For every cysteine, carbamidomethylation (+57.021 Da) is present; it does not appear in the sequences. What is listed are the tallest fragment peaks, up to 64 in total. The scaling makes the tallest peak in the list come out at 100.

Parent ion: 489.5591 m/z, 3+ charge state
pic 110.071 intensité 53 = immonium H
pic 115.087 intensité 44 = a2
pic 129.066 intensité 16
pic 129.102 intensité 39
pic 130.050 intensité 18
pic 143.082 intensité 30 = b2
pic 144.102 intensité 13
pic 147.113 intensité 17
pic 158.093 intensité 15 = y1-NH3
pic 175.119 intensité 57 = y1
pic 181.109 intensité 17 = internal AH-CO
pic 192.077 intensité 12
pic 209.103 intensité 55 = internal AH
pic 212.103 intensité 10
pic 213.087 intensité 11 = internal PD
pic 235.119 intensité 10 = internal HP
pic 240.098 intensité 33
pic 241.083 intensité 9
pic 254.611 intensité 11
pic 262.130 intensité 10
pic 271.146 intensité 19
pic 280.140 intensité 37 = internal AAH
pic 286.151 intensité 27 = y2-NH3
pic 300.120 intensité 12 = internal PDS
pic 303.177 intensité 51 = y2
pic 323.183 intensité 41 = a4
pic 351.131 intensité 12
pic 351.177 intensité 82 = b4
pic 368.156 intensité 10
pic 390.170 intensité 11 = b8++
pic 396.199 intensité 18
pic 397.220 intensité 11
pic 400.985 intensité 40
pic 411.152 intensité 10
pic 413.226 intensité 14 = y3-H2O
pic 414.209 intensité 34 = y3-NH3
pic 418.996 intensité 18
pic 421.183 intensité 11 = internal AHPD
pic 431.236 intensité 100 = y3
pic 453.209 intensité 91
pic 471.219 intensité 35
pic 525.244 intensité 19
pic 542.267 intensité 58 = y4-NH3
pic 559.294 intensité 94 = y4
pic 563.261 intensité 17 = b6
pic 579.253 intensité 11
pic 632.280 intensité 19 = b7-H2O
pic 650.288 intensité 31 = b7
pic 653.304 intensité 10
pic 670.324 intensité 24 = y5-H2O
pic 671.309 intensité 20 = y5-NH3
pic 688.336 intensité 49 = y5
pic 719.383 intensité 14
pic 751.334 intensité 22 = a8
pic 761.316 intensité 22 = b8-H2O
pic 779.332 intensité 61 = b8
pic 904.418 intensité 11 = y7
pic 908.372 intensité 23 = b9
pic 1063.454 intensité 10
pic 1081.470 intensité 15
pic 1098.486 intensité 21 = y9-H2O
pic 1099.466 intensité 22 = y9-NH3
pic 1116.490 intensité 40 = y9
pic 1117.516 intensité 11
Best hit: AAAHPDSEEQQQR (prob. 0.98)
Molecular formula: C58H91N21O24; Calculated mass: 1465.6546 Da; Error: +0.6 ppm; Cleavages seen: 9 of 12; Protein: Talin-1 (TLN1, Q9Y490); Location: 877-889; Protein's organism: Homo sapiens

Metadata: organism=Homo sapiens. How were the ions fragmented? By HCD.